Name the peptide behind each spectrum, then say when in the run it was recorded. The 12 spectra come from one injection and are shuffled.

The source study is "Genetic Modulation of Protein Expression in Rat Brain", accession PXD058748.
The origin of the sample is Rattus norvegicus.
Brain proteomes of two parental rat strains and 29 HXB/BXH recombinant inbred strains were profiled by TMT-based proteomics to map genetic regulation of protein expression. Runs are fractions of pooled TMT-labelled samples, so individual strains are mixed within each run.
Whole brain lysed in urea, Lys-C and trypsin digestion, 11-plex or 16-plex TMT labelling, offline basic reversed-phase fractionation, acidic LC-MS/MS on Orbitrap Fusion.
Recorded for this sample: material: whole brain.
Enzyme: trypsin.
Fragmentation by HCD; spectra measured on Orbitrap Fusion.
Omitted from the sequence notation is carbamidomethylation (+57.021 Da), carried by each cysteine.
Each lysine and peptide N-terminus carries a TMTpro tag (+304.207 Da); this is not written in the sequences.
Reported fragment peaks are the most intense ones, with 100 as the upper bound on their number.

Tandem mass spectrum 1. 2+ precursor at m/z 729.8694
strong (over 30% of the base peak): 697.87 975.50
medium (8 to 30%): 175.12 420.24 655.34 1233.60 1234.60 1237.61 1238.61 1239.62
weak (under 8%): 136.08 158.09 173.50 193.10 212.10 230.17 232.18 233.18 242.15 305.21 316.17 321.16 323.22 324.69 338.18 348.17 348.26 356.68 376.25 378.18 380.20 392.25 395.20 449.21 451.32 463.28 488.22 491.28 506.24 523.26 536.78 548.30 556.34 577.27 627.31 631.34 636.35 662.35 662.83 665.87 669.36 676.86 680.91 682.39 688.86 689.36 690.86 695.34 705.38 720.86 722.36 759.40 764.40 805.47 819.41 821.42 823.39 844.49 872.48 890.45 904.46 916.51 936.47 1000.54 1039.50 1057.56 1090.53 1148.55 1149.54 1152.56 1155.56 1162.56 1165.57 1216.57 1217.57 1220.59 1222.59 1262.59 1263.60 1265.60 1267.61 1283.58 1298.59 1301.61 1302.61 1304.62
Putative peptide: DAGM[Oxidation]QLQGYR [0.99]
Peak identities: 175.12 y1, 338.18 y2, 395.20 y3, 523.26 y4, 636.35 y5, 764.40 y6, 1039.50 y9, 420.24 b1, 491.28 b2, 548.30 b3, 695.34 b4, 823.39 b5, 936.47 b6, 158.09 y1-NH3, 321.16 y2-NH3, 378.18 y3-NH3, 506.24 y4-NH3, 904.46 y8-CH4SO, 975.50 y9-CH4SO, 631.34 b4-CH4SO, 759.40 b5-CH4SO, 872.48 b6-CH4SO, 1000.54 b7-CH4SO, 1057.56 b8-CH4SO, 392.25 a1, 463.28 a2, 697.87 prec-CH4SO++, 720.86 prec-H2O++, 136.08 imm Y, 305.21 intact tag
tR = 23.8 min

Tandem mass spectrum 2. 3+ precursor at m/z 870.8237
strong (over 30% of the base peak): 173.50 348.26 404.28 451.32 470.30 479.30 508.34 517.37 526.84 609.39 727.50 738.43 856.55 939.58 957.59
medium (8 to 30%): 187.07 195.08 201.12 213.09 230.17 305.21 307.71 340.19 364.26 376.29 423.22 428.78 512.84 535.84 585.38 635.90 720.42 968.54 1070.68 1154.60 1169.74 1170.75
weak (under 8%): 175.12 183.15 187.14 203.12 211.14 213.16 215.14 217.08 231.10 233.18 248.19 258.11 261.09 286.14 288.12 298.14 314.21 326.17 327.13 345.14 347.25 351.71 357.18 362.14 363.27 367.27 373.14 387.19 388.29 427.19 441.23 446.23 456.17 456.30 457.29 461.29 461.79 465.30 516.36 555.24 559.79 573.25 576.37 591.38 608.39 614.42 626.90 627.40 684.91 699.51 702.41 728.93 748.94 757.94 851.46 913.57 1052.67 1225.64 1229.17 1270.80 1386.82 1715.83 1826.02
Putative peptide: VLPLETLVTDAGEVMETGK [0.99]
Peak identities: 451.32 y1, 508.34 y2, 609.39 y3, 738.43 y4, 968.54 y6, 1154.60 y8, 1225.64 y9, 404.28 b1, 517.37 b2, 614.42 b3, 727.50 b4, 856.55 b5, 957.59 b6, 1070.68 b7, 1169.74 b8, 1270.80 b9, 591.38 y3-H2O, 720.42 y4-H2O, 851.46 y5-H2O, 939.58 b6-H2O, 1052.67 b7-H2O, 376.29 a1, 699.51 a4, 183.15 internal LP-CO, 187.07 internal DA, 187.14 internal TL-CO, 201.12 internal VT, 211.14 internal LP, 213.09 internal ET-H2O, 213.16 internal LV, 215.14 internal TL, 217.08 internal TD, 231.10 internal ET, 258.11 internal AGE, 261.09 internal ME, 286.14 internal GEV, 288.12 internal TDA, 314.21 internal TLV, 340.19 internal PLE, 345.14 internal TDAG, 357.18 internal AGEV, 362.14 internal MET, 373.14 internal DAGE, 387.19 internal VTDA, 441.23 internal PLET, 305.21 intact tag, 1170.75 b8 isotope
tR = 102.3 min

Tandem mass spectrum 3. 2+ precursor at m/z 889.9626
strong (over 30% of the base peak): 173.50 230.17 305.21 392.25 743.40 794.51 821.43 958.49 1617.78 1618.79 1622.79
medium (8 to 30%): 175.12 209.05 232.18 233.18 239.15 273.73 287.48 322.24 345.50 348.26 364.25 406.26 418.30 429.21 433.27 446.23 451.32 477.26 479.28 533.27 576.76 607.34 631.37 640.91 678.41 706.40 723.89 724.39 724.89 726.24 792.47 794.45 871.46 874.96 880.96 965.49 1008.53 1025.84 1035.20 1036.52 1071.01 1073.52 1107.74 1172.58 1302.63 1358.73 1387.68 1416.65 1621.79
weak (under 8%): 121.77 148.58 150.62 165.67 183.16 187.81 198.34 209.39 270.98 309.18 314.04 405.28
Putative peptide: SSQVDSGAPLSPSSR [0.99]
Peak identities: 175.12 y1, 446.23 y4, 533.27 y5, 743.40 y7, 871.46 y9, 958.49 y10, 1073.52 y11, 1172.58 y12, 1387.68 y14, 392.25 b1, 479.28 b2, 607.34 b3, 706.40 b4, 821.43 b5, 965.49 b7, 1036.52 b8, 429.21 y4-NH3, 364.25 a1, 678.41 a4, 1008.53 a8, 880.96 prec-H2O++, 305.21 intact tag
tR = 24.8 min

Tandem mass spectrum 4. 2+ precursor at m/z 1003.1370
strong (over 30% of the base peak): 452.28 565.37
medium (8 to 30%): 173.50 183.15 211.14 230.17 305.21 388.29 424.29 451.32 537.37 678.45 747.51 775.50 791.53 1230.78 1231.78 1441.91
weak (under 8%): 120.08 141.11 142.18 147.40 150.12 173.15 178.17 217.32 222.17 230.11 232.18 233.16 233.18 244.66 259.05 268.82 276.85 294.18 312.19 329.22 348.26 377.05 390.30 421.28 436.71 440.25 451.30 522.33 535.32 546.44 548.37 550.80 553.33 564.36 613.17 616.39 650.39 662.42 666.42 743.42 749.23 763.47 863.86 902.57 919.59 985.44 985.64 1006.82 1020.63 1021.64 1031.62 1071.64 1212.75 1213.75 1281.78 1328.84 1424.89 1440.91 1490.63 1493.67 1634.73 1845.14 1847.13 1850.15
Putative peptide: FLPLPLTQLLNK [0.99]
Peak identities: 451.32 y1, 678.45 y3, 791.53 y4, 919.59 y5, 1020.63 y6, 1230.78 y8, 452.28 b1, 565.37 b2, 662.42 b3, 775.50 b4, 985.64 b6, 1440.91 b10, 902.57 y5-NH3, 1212.75 y8-H2O, 1213.75 y8-NH3, 424.29 a1, 537.37 a2, 747.51 a4, 183.15 internal LP-CO, 211.14 internal LP, 230.11 internal TQ, 294.18 internal PLT-H2O, 312.19 internal PLT, 421.28 internal LPLP, 440.25 internal PLTQ, 522.33 internal PLPLT, 553.33 internal PLTQL, 650.39 internal PLPLTQ, 666.42 internal PLTQLL, 120.08 imm F, 305.21 intact tag, 1021.64 y6 isotope
tR = 101.8 min

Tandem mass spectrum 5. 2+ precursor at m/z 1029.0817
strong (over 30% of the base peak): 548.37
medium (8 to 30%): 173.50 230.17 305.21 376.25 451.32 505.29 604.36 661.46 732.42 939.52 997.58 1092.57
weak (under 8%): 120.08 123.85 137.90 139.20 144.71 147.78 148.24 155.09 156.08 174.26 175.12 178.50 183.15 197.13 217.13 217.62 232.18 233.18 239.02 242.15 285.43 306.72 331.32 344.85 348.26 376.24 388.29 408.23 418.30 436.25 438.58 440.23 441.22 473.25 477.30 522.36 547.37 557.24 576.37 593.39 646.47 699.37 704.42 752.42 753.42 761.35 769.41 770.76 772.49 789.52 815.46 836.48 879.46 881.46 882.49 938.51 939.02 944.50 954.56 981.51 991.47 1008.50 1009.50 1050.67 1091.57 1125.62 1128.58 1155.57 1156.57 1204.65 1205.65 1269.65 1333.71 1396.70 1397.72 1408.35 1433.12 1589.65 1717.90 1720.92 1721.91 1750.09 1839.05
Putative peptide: AEVQM[Oxidation]EFIQLPK [0.99]
Peak identities: 451.32 y1, 548.37 y2, 661.46 y3, 789.52 y4, 376.25 b1, 505.29 b2, 604.36 b3, 732.42 b4, 879.46 b5, 1008.50 b6, 1155.57 b7, 1396.70 b9, 772.49 y4-NH3, 815.46 b5-CH4SO, 944.50 b6-CH4SO, 991.47 b6-NH3, 1091.57 b7-CH4SO, 1204.65 b8-CH4SO, 348.26 a1, 477.30 a2, 576.37 a3, 704.42 a4, 242.15 internal IQ, 120.08 imm F, 305.21 intact tag, 1092.57 b7-CH4SO isotope, 1205.65 b8-CH4SO isotope
tR = 81.8 min

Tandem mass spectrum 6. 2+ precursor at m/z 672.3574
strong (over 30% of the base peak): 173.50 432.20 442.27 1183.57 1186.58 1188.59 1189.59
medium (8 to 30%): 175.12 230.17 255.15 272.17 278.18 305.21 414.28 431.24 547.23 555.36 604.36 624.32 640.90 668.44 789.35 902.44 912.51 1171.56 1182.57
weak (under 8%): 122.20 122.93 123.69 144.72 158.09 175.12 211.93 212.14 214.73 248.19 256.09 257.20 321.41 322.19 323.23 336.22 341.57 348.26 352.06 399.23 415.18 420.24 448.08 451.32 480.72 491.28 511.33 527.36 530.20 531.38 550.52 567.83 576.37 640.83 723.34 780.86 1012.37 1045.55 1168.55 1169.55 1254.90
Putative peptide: HIIEDCPR [0.99]
Peak identities: 175.12 y1, 272.17 y2, 432.20 y3, 547.23 y4, 789.35 y6, 902.44 y7, 442.27 b1, 555.36 b2, 668.44 b3, 912.51 b5, 158.09 y1-NH3, 255.15 y2-NH3, 415.18 y3-NH3, 530.20 y4-NH3, 414.28 a1, 527.36 a2, 305.21 intact tag
tR = 20.8 min

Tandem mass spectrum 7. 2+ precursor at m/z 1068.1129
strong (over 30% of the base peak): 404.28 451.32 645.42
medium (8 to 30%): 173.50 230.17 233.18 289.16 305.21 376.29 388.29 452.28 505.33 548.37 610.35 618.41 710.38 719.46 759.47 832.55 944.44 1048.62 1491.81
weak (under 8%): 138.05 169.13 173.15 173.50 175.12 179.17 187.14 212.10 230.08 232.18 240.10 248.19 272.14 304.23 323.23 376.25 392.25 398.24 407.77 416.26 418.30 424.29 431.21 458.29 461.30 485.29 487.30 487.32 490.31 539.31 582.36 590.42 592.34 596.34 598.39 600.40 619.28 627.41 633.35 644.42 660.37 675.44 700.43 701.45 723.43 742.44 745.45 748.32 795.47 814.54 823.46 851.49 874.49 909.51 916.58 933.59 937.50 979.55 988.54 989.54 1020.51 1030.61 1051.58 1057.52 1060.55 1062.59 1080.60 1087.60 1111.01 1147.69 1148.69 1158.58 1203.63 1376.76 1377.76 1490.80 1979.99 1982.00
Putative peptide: VTITLTDVNDNPPK [0.99]
Peak identities: 451.32 y1, 548.37 y2, 645.42 y3, 759.47 y4, 874.49 y5, 988.54 y6, 1087.60 y7, 404.28 b1, 505.33 b2, 618.41 b3, 719.46 b4, 832.55 b5, 933.59 b6, 1048.62 b7, 1147.69 b8, 1376.76 b10, 1490.80 b11, 627.41 y3-H2O, 742.44 y4-NH3, 487.32 b2-H2O, 600.40 b3-H2O, 701.45 b4-H2O, 814.54 b5-H2O, 1030.61 b7-H2O, 376.29 a1, 590.42 a3, 212.10 internal NP, 230.08 internal ND, 431.21 internal TLTD, 305.21 intact tag, 989.54 y6 isotope, 1148.69 b8 isotope
Probable second peptide in the scan: FSALQQTLPVENTDNR/2 at m/z 1069.06, with 175.12 y1, 289.16 y2, 539.31 b2, 610.35 b3, 619.28 y5, 723.43 b4, 748.32 y6, 851.49 b5, 944.44 y8, 979.55 b6, 1057.52 y9, 1080.60 b7, 1158.58 y10
tR = 73.1 min

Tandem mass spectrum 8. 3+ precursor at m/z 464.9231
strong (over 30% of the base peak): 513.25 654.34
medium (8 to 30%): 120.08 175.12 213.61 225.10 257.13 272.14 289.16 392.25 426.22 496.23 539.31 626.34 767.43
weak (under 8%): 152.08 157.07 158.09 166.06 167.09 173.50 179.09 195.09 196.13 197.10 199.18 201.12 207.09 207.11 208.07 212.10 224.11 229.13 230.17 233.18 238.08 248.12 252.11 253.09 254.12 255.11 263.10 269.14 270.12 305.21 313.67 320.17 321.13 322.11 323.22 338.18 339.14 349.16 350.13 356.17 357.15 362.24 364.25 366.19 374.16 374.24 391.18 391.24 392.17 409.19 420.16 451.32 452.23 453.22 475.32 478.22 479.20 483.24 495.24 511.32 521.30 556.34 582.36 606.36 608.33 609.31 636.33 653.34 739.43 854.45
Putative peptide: SFDLISHNR [0.99]
Peak identities: 175.12 y1, 289.16 y2, 426.22 y3, 213.61 y3++, 513.25 y4, 257.13 y4++, 626.34 y5, 313.67 y5++, 739.43 y6, 854.45 y7, 392.25 b1, 539.31 b2, 654.34 b3, 767.43 b4, 158.09 y1-NH3, 272.14 y2-NH3, 409.19 y3-NH3, 495.24 y4-H2O, 496.23 y4-NH3, 248.12 y4-H2O++, 608.33 y5-H2O, 609.31 y5-NH3, 521.30 b2-H2O, 636.33 b3-H2O, 364.25 a1, 511.32 a2, 197.10 internal SH-CO, 201.12 internal IS, 207.09 internal SH-H2O, 224.11 internal HN-CO, 225.10 internal SH, 252.11 internal HN, 263.10 internal FD, 320.17 internal ISH-H2O, 321.13 internal SHN-H2O, 338.18 internal ISH, 339.14 internal SHN, 452.23 internal ISHN, 120.08 imm F, 305.21 intact tag
tR = 39.8 min

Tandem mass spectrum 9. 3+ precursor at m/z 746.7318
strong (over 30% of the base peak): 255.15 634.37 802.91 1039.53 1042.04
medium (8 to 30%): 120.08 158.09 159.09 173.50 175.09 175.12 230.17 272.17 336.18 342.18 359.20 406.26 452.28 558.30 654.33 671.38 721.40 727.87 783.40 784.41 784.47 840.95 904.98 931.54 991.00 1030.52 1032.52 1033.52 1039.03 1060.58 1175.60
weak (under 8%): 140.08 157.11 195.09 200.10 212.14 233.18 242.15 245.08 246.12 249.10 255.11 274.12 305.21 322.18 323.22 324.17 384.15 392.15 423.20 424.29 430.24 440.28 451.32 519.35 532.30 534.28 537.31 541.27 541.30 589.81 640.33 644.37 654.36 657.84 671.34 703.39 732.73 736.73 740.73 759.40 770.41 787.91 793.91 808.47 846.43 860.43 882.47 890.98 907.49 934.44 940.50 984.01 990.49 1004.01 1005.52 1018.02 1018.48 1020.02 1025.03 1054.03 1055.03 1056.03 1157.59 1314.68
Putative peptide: TLDSWRDEFLIQASPR [0.99]
Peak identities: 175.12 y1, 272.17 y2, 359.20 y3, 430.24 y4, 558.30 y5, 671.38 y6, 784.47 y7, 931.54 y8, 1060.58 y9, 1175.60 y10, 759.40 y12++, 802.91 y13++, 860.43 y14++, 406.26 b1, 519.35 b2, 634.37 b3, 721.40 b4, 907.49 b5, 532.30 b6++, 589.81 b7++, 654.33 b8++, 727.87 b9++, 784.41 b10++, 840.95 b11++, 904.98 b12++, 940.50 b13++, 984.01 b14++, 157.11 y1-H2O, 158.09 y1-NH3, 255.15 y2-NH3, 342.18 y3-NH3, 541.27 y5-NH3, 654.36 y6-NH3, 1157.59 y10-H2O, 1314.68 y11-NH3, 657.84 y11-NH3++, 793.91 y13-H2O++, 703.39 b4-H2O, 740.73 prec-H2O+++, 200.10 internal QA, 242.15 internal IQ, 245.08 internal DE, 246.12 internal SW-CO, 274.12 internal SW, 392.15 internal DEF, 120.08 imm F, 159.09 imm W, 305.21 intact tag
tR = 88.9 min

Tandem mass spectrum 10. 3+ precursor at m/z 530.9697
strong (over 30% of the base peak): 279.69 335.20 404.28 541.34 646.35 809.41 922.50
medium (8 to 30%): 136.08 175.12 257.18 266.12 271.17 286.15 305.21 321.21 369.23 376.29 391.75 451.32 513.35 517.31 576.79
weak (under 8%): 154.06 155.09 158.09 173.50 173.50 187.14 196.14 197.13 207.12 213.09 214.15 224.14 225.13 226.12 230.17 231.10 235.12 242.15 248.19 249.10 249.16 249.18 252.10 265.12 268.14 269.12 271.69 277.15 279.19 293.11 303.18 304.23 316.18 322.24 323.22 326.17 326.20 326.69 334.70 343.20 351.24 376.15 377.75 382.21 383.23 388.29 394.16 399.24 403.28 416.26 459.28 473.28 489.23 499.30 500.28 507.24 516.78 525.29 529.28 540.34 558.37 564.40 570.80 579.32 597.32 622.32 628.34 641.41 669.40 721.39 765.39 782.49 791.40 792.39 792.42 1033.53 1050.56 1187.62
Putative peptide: VHQLYETIQR [0.99]
Peak identities: 175.12 y1, 303.18 y2, 416.26 y3, 517.31 y4, 646.35 y5, 809.41 y6, 922.50 y7, 1050.56 y8, 1187.62 y9, 404.28 b1, 541.34 b2, 271.17 b2++, 669.40 b3, 335.20 b3++, 782.49 b4, 391.75 b4++, 473.28 b5++, 158.09 y1-NH3, 286.15 y2-NH3, 399.24 y3-NH3, 499.30 y4-H2O, 500.28 y4-NH3, 628.34 y5-H2O, 791.40 y6-H2O, 792.39 y6-NH3, 1033.53 y8-NH3, 516.78 y8-H2O++, 326.20 b3-H2O++, 326.69 b3-NH3++, 383.23 b4-NH3++, 529.28 b6-NH3++, 579.32 b7-H2O++, 376.29 a1, 513.35 a2, 641.41 a3, 525.29 prec-NH3+++, 213.09 internal ET-H2O, 214.15 internal QL-CO, 231.10 internal ET, 242.15 internal QL, 249.16 internal LY-CO, 265.12 internal YE-CO, 266.12 internal HQ, 277.15 internal LY, 293.11 internal YE, 343.20 internal TIQ, 376.15 internal YET-H2O, 394.16 internal YET, 507.24 internal LYET, 136.08 imm Y, 305.21 intact tag
tR = 43.1 min

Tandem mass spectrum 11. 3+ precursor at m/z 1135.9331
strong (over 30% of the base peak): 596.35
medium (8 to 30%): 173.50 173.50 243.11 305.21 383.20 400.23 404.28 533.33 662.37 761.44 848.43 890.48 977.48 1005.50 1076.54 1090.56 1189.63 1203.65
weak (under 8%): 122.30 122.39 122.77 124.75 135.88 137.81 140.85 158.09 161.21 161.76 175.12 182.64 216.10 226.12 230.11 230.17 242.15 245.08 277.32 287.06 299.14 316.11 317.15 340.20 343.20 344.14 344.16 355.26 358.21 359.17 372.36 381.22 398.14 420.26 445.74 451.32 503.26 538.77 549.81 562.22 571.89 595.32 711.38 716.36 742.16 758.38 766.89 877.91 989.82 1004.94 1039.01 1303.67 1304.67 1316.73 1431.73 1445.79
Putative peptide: VEEVEDAINQTSQTLQLLIEHDPVPQR [0.99]
Peak identities: 175.12 y1, 400.23 y3, 596.35 y5, 711.38 y6, 848.43 y7, 977.48 y8, 1090.56 y9, 1203.65 y10, 1316.73 y11, 404.28 b1, 533.33 b2, 662.37 b3, 761.44 b4, 890.48 b5, 1005.50 b6, 1076.54 b7, 1189.63 b8, 1303.67 b9, 1431.73 b10, 158.09 y1-NH3, 383.20 y3-NH3, 216.10 internal SQ, 226.12 internal PQ, 230.11 internal QT, 242.15 internal LQ, 243.11 internal NQ, 245.08 internal ED, 299.14 internal QTS-H2O, 316.11 internal EDA, 317.15 internal QTS, 343.20 internal QTL, 344.14 internal VED, 344.16 internal NQT, 305.21 intact tag, 1304.67 b9 isotope
tR = 102.6 min

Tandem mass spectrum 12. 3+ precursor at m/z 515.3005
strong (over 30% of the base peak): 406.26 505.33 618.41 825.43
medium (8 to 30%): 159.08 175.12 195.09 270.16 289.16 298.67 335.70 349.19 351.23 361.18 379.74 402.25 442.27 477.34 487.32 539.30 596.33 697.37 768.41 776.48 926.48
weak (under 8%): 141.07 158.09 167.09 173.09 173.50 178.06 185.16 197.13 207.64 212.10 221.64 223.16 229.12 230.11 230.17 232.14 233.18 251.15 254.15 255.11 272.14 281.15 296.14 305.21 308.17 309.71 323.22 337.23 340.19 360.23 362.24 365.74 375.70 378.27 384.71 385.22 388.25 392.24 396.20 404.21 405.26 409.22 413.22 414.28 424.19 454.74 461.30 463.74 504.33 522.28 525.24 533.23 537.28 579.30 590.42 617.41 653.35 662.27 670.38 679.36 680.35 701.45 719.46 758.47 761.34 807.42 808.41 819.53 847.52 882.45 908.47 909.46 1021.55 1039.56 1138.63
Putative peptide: TVLTGATGHLNR [0.99]
Peak identities: 175.12 y1, 289.16 y2, 402.25 y3, 539.30 y4, 270.16 y4++, 596.33 y5, 298.67 y5++, 697.37 y6, 349.19 y6++, 768.41 y7, 384.71 y7++, 825.43 y8, 413.22 y8++, 926.48 y9, 463.74 y9++, 1039.56 y10, 1138.63 y11, 406.26 b1, 505.33 b2, 618.41 b3, 719.46 b4, 776.48 b5, 847.52 b6, 158.09 y1-NH3, 272.14 y2-NH3, 385.22 y3-NH3, 522.28 y4-NH3, 579.30 y5-NH3, 679.36 y6-H2O, 680.35 y6-NH3, 340.19 y6-H2O++, 375.70 y7-H2O++, 807.42 y8-H2O, 808.41 y8-NH3, 404.21 y8-H2O++, 908.47 y9-H2O, 909.46 y9-NH3, 454.74 y9-H2O++, 1021.55 y10-H2O, 487.32 b2-H2O, 701.45 b4-H2O, 758.47 b5-H2O, 378.27 a1, 477.34 a2, 590.42 a3, 819.53 a6, 141.07 internal TG-H2O, 159.08 internal TG, 167.09 internal GH-CO, 173.09 internal AT, 195.09 internal GH, 212.10 internal TGA-H2O, 223.16 internal HL-CO, 230.11 internal TGA, 251.15 internal HL, 296.14 internal TGH, 308.17 internal GHL, 409.22 internal TGHL, 305.21 intact tag
tR = 31.0 min